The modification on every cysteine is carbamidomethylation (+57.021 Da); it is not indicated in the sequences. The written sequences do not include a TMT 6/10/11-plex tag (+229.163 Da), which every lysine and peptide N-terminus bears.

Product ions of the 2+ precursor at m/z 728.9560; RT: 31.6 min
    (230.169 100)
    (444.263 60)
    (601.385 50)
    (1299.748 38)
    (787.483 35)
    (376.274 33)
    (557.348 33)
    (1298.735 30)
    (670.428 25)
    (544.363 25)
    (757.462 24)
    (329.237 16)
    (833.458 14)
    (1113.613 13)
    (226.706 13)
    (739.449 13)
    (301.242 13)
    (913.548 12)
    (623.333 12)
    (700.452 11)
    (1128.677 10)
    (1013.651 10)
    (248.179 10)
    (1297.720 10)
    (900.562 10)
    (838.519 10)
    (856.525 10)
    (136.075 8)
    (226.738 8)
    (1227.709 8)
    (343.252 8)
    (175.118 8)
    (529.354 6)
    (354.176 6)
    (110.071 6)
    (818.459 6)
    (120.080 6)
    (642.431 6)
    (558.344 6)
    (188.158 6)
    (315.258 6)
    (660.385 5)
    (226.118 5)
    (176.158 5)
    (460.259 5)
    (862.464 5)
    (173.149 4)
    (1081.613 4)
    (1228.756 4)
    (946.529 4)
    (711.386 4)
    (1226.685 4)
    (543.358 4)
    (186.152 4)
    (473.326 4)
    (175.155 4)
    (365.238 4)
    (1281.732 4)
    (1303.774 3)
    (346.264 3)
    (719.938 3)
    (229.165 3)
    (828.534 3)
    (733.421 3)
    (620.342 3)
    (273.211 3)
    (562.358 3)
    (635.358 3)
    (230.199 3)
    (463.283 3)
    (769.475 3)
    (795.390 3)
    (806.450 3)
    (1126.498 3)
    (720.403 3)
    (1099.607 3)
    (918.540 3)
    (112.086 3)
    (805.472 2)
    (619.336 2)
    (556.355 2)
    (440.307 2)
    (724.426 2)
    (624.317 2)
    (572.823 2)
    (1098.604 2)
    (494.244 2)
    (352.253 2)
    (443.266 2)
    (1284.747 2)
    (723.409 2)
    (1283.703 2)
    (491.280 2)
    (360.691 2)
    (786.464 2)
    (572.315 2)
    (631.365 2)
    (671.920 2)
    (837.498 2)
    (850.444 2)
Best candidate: VDLISVGPAK
Match confidence: 0.99
Lower-ranked matches: none found
Modifications: only the fixed ones; Chemical formula: C61[13C]8H119N13[15N]2O18; Mass error: -6.3 ppm; Share of listed intensity explained: 58%; Bond coverage: 8 of 9; Precursor neutral mass: 1455.897 Da
Fragment ions:
m/z 226.118: internal GPA
m/z 230.169: tag ion
m/z 301.242: a_1
m/z 329.237: b_1
m/z 376.274: y_1
m/z 444.263: b_2
m/z 529.354: a_3
m/z 544.363: y_3
m/z 557.348: b_3
m/z 558.344: b_3 isotope
m/z 601.385: y_4
m/z 642.431: a_4
m/z 670.428: b_4
m/z 700.452: y_5
m/z 739.449: b_5-H2O
m/z 757.462: b_5
m/z 769.475: y_6-H2O
m/z 787.483: y_6
m/z 828.534: a_6
m/z 838.519: b_6-H2O
m/z 856.525: b_6
m/z 900.562: y_7
m/z 913.548: b_7
m/z 1013.651: y_8
m/z 1128.677: y_9

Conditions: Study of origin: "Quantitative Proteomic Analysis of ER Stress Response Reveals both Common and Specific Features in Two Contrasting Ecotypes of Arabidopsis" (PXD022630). Species: Arabidopsis thaliana. Conditions of this sample: material: whole seedlings. Enzyme used for proteolysis: trypsin. How were the spectra acquired? On Q Exactive, using HCD.